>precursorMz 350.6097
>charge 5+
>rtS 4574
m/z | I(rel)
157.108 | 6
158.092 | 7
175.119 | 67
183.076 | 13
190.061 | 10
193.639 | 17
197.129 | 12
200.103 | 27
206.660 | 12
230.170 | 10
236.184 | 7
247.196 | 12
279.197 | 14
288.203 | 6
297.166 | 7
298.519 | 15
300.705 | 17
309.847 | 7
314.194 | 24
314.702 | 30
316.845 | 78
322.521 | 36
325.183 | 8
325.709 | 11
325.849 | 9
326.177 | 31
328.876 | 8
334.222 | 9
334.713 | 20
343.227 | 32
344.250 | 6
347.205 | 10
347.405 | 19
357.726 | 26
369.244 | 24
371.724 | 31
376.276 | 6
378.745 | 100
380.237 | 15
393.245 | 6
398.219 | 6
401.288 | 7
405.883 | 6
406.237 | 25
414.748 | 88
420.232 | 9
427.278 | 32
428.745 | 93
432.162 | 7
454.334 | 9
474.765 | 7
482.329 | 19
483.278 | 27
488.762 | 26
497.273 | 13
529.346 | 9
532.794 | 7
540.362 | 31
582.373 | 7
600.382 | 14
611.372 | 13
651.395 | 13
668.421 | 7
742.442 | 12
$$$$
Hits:
#1 [TMT6plex]-RLENNHAQLLRR [firm, 99%]
Chemical formula: C71[13C]4H130N27[15N]O20
Calculated mass: 1748.0121 Da
Intensity explained: 54%
Protein match: Caveolae-associated protein 2 (CAVIN2, O95810)
Location: 141-152
Protein's organism: Homo sapiens
Precursor neutral mass: 1748.012 Da
Stretches of unproven order: L2-E3, L9-R11
Marked peaks: [(157.108, "y1-H2O"), (158.092, "y1-NH3"), (175.119, "y1"), (193.639, "b1++"), (200.103, "internal AQ"), (230.170, "cleaved tag"), (279.197, "y4++"), (298.519, "y7+++"), (314.194, "y2-NH3"), (314.702, "b3++"), (334.713, "y5-NH3++"), (343.227, "y5++"), (347.205, "p-NH3^5"), (347.405, "p-NH3^5 13C"), (371.724, "b4++"), (378.745, "y6++"), (398.219, "b8+++"), (420.232, "b5-NH3++"), (427.278, "y3-NH3"), (428.745, "b5++"), (482.329, "b2-NH3"), (488.762, "b6-NH3++"), (497.273, "b6++"), (532.794, "b7++"), (540.362, "y4-NH3"), (611.372, "b3-NH3"), (668.421, "y5-NH3"), (742.442, "b4")]

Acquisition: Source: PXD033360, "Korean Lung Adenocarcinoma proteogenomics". Taxon: Homo sapiens. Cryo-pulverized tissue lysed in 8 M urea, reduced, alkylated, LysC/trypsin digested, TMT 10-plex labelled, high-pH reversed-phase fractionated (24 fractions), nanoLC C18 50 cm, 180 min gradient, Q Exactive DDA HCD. Recorded for this sample: material: lung tissue; clinical group: never-smoker lung adenocarcinoma without EGFR or ALK alteration; extract: tryptic peptides, high-pH reversed-phase fraction, global proteome; fraction: 21. The proteins had been digested by trypsin. Precursors were fragmented using HCD; instrument: Q Exactive.